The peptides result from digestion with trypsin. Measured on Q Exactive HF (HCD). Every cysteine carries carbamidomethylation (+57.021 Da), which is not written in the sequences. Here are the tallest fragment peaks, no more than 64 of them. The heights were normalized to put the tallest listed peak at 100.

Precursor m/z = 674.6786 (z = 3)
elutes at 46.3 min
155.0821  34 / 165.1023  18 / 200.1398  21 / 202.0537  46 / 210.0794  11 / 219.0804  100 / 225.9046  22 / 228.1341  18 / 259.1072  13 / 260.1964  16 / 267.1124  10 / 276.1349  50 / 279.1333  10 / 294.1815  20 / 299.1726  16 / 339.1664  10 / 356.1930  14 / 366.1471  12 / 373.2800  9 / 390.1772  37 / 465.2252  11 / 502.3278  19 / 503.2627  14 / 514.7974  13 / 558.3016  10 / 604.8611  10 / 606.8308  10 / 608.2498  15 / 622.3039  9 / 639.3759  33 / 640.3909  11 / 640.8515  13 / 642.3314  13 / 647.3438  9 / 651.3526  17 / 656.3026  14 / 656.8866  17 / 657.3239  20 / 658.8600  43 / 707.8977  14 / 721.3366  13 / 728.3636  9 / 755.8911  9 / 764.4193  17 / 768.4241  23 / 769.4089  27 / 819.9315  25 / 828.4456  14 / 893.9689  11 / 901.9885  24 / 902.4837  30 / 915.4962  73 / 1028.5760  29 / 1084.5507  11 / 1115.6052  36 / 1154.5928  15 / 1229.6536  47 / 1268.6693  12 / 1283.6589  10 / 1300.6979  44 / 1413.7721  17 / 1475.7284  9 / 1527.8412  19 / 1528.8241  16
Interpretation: AM(+15.99)FQNLANSLFEHELIK at M+1
Certainty: very likely, 90%
Modified residues: oxidation on M2
Explained intensity: 65%
Bonds covered: 14 of 16
Measured neutral mass: 2021.014 Da (M+1 peak)
Residues whose order the peaks leave open: A1-M2, I16-K17
Assigned peaks: 155.0821 (b2-CH4SO), 200.1398 (internal NL-CO), 219.0804 (b2), 228.1341 (internal NL), 260.1964 (y2), 276.1349 (internal FQ), 299.1726 (internal NLA), 356.1930 (internal QNL), 366.1471 (b3), 373.2800 (y3), 390.1772 (internal FQN), 502.3278 (y4), 503.2627 (internal FQNL), 514.7974 (y8²⁺), 558.3016 (y9²⁺), 608.2498 (b5), 639.3759 (y5), 642.3314 (y11-NH3²⁺), 721.3366 (b6), 755.8911 (y13-NH3²⁺), 764.4193 (y13²⁺), 768.4241 (y6), 819.9315 (y14-NH3²⁺), 828.4456 (y14²⁺), 901.9885 (y15²⁺), 902.4837 (y15²⁺ isotope), 915.4962 (y7), 1028.5760 (y8), 1115.6052 (y9), 1229.6536 (y10), 1283.6589 (y11-NH3), 1300.6979 (y11), 1413.7721 (y12), 1527.8412 (y13)